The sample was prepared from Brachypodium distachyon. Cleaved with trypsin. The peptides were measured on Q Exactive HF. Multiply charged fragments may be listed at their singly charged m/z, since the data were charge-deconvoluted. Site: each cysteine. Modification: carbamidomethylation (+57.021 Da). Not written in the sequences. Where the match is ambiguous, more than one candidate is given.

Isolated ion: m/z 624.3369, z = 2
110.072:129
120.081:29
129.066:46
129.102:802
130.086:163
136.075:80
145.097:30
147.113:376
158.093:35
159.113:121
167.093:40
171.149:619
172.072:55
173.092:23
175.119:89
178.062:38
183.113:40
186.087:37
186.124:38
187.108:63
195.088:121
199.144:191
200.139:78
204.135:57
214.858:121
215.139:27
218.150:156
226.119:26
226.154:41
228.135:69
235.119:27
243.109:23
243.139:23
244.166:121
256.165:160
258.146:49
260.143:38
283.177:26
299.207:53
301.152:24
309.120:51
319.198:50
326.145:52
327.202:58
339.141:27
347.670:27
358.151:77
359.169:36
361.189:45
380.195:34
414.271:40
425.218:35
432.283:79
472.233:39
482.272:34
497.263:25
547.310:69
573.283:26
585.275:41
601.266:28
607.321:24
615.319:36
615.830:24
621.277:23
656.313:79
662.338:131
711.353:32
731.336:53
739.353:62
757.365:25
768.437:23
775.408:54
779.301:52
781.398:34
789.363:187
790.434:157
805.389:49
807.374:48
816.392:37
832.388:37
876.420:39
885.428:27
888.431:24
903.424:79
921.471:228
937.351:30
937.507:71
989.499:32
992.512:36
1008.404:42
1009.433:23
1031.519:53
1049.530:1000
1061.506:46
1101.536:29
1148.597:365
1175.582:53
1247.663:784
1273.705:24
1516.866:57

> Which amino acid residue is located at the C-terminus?
Lysine (K)

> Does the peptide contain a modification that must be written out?
No, nothing to report.

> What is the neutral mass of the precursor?
Result 1246.659 Da; calc: (m/z − 1.00728) × 2.

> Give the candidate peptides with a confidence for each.
VVGAMKDDLTAK, probability 0.99

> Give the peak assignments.
internal-GA at 129.066, y1-H2O at 129.102, y1-NH3 at 130.086, internal-TA-CO at 145.097, y1 at 147.113, a2 at 171.149, internal-TA at 173.092, b2 at 199.144, y2-H2O at 200.139, internal-LT at 215.139, y2 at 218.150, internal-VGA at 228.135, b3 at 256.165, internal-MK at 260.143, a4 at 299.207, y3 at 319.198, b4 at 327.202, y4-H2O at 414.271, y4 at 432.283, y5 at 547.310, precursor-NH3^2 at 615.830, y6 at 662.338, y7 at 790.434, b8 at 816.392, y8 at 921.471, y9 at 992.512, y10-H2O at 1031.519, y10 at 1049.530, y11 at 1148.597, precursor at 1247.663

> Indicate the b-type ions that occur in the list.
b2, b3, b4 and b8.

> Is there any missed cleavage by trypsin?
1; cleavage was missed after K6.